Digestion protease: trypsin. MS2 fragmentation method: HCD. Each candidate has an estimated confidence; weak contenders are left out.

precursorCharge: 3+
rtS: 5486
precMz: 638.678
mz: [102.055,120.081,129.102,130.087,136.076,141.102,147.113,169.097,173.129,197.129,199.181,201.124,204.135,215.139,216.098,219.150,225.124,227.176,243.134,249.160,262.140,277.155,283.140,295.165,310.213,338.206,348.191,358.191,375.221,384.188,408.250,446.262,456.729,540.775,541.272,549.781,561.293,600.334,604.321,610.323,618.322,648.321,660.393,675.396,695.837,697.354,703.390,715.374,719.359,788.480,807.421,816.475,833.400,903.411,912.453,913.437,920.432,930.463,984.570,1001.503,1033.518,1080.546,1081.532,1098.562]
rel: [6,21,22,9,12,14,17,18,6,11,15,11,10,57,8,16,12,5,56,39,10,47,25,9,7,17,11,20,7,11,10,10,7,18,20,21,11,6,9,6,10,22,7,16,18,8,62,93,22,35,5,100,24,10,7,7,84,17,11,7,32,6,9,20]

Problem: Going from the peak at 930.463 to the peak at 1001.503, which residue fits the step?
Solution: A residue mass of 71.037, that of alanine (A), matches the observed gap of 71.040.

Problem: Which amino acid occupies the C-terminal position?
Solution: Lysine, i.e. K.

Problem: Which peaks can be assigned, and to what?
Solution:
* 147.113 = y1 +K
* 204.135 = y2 +G
* 348.191 = y4 +GS
* 618.322 = y7 +GNV
* 715.374 = y8 +P
* 358.191 = y8++
* 930.463 = y10 +NT
* 1001.503 = y11 +A
* 1098.562 = y12 +P
* 549.781 = y12++
* 604.321 = b6
* 703.390 = b7 +V
* 816.475 = b8 +L
* 984.570 = b10 +PA
* 600.334 = b12++ +NT
* 129.102 = y1-H2O
* 130.087 = y1-NH3
* 912.453 = y10-H2O
* 913.437 = y10-NH3
* 456.729 = y10-H2O++
* 1080.546 = y12-H2O
* 1081.532 = y12-NH3
* 540.775 = y12-H2O++
* 541.272 = y12-NH3++
* 243.134 = b5-H2O++
* 675.396 = a7
* 788.480 = a8
* 141.102 = int PA-CO
* 169.097 = int PA
* 173.129 = int TV-CO
* 201.124 = int TV
* 216.098 = int NT
* 283.140 = int PAN
* 310.213 = int VLP
* 384.188 = int PANT
* 120.081 = imm. F

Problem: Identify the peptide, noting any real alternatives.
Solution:
1. AFRGATVLPANTPGNVGSGK - 0.99

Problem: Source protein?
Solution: Oxysterol-binding protein 1 (OSBP, P22059), residues 321 to 340.

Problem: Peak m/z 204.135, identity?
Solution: The peak at m/z 204.135 belongs to y2, i.e. the last 2 residues (GK), charge 1+.

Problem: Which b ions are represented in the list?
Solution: b6, b7, b8, b10 and b12.

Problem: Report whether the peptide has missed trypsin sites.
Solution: 1 found, after R3.